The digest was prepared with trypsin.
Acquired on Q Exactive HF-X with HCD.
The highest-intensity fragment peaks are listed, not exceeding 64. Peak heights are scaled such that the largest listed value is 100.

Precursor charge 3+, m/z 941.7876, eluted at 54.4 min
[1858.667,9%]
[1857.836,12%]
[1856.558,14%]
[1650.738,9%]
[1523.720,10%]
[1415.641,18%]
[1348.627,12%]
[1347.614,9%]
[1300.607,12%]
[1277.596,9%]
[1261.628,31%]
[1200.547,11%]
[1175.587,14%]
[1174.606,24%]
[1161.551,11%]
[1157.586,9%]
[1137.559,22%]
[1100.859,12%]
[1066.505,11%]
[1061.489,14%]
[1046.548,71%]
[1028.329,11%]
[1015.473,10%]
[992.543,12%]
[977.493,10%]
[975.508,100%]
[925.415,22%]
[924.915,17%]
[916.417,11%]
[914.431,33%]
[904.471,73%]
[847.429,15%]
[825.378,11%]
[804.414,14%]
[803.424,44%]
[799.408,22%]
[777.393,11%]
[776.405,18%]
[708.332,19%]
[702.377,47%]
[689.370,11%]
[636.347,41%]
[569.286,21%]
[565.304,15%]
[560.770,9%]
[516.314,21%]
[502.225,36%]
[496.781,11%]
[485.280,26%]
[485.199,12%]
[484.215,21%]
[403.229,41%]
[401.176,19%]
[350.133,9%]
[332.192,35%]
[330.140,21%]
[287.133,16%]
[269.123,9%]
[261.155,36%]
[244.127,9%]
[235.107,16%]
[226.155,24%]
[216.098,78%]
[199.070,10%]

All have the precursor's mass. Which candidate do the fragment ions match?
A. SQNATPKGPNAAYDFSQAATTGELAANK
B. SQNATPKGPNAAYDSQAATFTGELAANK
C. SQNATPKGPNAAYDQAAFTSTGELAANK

Result: A, SQNATPKGPNAAYDFSQAATTGELAANK. Matched b and y ions stand at 25 for A, 18 for B and 18 for C.

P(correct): 99%
Assigned peaks:
- 975.51: y10+
- 216.10: b2+
- 904.47: y9+
- 1046.55: y11+
- 702.38: y7+
- 803.42: y8+
- 403.23: y4+
- 261.16: y2+
- 502.23: b5+
- 332.19: y3+
- 1261.63: y13+
- 1174.61: y12+
- 226.16: internal PK
- 925.42: b18++ M+1
- 1137.56: b12+
- 569.29: b12++
- 330.14: b3+
- 484.22: b5-H2O+
- 516.31: y5+
- 708.33: b14++
- 401.18: b4+
- 1415.64: b14+
- 924.92: b18++
- 287.13: internal NAT
- 235.11: internal AY
- 565.30: internal PKGPNA
- 1061.49: b21++
- 1300.61: b13+
- 485.20: b5-NH3+
- 916.42: b18-NH3++
- 825.38: b16++
- 1161.55: y23++
- 1523.72: y15+
- 199.07: b2-NH3+
- 560.77: b12-NH3++
- 350.13: internal AYD
- 244.13: y2-NH3+
- 1157.59: y12-NH3+
- 269.12: internal GPN